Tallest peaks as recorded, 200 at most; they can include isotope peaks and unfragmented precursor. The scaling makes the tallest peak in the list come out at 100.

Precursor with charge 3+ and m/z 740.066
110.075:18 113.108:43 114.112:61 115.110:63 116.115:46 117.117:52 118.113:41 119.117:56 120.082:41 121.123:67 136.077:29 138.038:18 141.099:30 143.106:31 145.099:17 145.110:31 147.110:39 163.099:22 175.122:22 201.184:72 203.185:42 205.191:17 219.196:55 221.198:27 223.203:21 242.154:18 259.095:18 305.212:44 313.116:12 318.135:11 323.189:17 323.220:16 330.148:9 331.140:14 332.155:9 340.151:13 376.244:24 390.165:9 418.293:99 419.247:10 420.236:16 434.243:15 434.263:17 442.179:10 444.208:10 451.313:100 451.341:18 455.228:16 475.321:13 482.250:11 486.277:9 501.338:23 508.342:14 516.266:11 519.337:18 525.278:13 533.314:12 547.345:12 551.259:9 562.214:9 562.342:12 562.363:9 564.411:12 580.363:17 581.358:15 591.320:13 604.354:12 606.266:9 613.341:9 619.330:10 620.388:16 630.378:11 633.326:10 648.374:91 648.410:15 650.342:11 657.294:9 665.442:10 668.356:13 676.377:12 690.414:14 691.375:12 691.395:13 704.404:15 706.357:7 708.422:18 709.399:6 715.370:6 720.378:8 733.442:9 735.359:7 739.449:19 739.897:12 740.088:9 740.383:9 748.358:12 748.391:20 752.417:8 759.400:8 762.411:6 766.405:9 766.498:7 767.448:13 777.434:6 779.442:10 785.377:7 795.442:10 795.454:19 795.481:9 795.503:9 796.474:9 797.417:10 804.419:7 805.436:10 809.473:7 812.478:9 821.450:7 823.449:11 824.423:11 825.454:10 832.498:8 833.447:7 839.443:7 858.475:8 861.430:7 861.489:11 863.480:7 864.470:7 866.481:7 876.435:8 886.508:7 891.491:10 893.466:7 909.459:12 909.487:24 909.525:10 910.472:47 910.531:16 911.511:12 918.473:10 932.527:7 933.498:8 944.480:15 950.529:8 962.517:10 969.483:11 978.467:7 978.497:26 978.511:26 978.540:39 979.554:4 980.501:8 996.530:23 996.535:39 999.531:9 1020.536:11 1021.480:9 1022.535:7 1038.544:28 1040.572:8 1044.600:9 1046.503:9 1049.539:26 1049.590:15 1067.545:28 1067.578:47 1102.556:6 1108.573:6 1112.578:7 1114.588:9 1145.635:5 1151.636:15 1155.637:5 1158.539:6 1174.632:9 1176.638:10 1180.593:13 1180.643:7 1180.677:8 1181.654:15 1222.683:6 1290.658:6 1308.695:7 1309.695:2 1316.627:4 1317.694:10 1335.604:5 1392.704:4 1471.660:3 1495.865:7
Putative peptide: [iTRAQ8plex]-ITEFNSALQSDQEK[iTRAQ8plex]
Assignment confidence: near certain, 99%
Mods: an iTRAQ 8-plex tag on the N-terminus and an iTRAQ 8-plex tag on K14
Chemical formula: C82[13C]14H156N24[15N]2O33
Theoretical neutral mass: 2217.1739 Da
Intensity explained: 39%
Cleavages seen: 13 of 13
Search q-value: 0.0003
From protein: Phospholipase A-2-activating protein (Ahy_B03g068150, A0A445A8S8)
Residues: 593-606
Precursor neutral mass: 2217.176 Da
Ion assignments: 113.108 = reporter ion, 114.112 = reporter ion, 115.110 = reporter ion, 116.115 = reporter ion, 117.117 = reporter ion, 118.113 = reporter ion, 119.117 = reporter ion, 121.123 = reporter ion, 305.212 = cleaved tag, 418.293 = b(1)+, 444.208 = int LQSD, 451.313 = y(1)+, 501.338 = b(2)-H2O+, 519.337 = b(2)+, 562.342 = y(2)-H2O+, 580.363 = y(2)+, 620.388 = a(3)+, 630.378 = b(3)-H2O+, 648.374 = b(3)+, 690.414 = y(3)-H2O+, 691.395 = y(3)-NH3+, 708.422 = y(3)+, 777.434 = b(4)-H2O+, 795.454 = b(4)+, 805.436 = y(4)-H2O+, 823.449 = y(4)+, 891.491 = b(5)-H2O+, 893.466 = y(5)-NH3+, 909.487 = b(5)+, 910.472 = y(5)+, 978.511 = b(6)-H2O+, 996.530 = b(6)+, 1020.536 = y(6)-H2O+, 1038.544 = y(6)+, 1049.539 = b(7)-H2O+, 1067.578 = b(7)+, 1151.636 = y(7)+, 1180.643 = b(8)+, 1308.695 = b(9)+, 1309.695 = b(9)+ 13C

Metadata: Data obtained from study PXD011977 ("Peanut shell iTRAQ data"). organism=Arachis hypogaea. Experimental condition: run type: fraction series; material: shell; extract: high-pH reversed-phase peptide fraction; itraq channels: mixed treatment conditions. Digestion of the proteins employed trypsin. Data acquired on TripleTOF 5600.